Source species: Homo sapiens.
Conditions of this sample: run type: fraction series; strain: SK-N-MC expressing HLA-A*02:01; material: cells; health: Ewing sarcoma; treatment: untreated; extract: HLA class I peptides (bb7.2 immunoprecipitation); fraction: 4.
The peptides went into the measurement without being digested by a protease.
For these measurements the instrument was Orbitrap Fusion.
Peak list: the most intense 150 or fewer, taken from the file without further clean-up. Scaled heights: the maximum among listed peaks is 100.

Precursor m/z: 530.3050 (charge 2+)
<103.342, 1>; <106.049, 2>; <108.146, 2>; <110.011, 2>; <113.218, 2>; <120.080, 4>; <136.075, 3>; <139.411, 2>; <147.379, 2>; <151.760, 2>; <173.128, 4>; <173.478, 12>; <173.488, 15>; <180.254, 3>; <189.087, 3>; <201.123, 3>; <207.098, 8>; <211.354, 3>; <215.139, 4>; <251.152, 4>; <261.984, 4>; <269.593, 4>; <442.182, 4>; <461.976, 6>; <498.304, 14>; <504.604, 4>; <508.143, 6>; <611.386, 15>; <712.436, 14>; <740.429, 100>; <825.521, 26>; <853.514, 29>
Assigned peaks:
- y1, 106.049
- y2, 207.098
- b4, 498.304
- b5, 611.386
- b6, 740.429
- b7, 853.514
- y2-H2O, 189.087
- a6, 712.436
- a7, 825.521
- int. LT, 215.139
Possible sequences: {"RLLDLELTS": 0.99}
PTMs: none
Chemical formula: C46H82N12O16
Calculated mass: 1058.5972 Da
Error: -1.6 ppm
Explained intensity: 70%
Backbone bonds with an ion: 5 of 8
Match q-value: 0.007
Source protein: Small ribosomal subunit protein bS1m (MRPS28, Q9Y2Q9)
Residues: 143-151
Taxon: Homo sapiens
Order not fixed by the main ion series: R1-D4